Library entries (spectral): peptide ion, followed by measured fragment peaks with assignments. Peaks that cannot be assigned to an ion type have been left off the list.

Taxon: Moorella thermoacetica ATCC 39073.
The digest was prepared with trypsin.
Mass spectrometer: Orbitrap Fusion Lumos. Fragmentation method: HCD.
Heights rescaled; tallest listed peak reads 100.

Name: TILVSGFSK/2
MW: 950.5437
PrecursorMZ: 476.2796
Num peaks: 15
120.081 12 immonium F
129.102 19 y1-H2O
130.086 7 y1-NH3
147.113 10 y1
187.144 100 a2
197.128 10 b2-H2O
215.139 28 b2
234.145 9 y2
292.131 5 internal-SGF
328.224 4 b3
381.218 5 y3
438.236 8 y4
525.266 26 y5
624.336 23 y6
737.422 69 y7
Match probability: 99%